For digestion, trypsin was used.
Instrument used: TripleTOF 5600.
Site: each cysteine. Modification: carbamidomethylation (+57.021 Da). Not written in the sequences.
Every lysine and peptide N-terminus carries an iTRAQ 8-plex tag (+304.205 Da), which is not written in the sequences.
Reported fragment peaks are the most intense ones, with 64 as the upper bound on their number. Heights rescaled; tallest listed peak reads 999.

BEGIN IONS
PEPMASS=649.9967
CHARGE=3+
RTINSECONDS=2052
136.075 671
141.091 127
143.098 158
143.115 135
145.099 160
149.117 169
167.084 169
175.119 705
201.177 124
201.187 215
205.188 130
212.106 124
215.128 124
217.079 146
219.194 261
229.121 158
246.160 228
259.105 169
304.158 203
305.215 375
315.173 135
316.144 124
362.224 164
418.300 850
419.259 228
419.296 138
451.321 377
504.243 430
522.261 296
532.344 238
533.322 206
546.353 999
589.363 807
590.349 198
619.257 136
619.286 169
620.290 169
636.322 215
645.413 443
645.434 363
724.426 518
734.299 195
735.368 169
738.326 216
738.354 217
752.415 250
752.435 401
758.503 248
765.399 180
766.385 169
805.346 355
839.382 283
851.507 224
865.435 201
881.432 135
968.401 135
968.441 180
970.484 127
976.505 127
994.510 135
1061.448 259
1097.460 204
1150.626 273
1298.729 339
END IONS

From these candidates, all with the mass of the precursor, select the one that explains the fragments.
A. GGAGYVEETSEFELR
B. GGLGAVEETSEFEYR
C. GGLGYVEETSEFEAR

Best fit: C
The number of matched b and y ions is 3 for A, 4 for B and 12 for C.

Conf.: almost certain
What each peak is: Y immonium (136.08), y1 (175.12), y2 (246.16), whole tag (305.22), b2 (419.26), y4 (522.26), b3 (532.34), b4 (589.36), y6 (738.35), b5 (752.42), y7 (839.38), b6 (851.51), y8 (968.44), y9 (1097.46)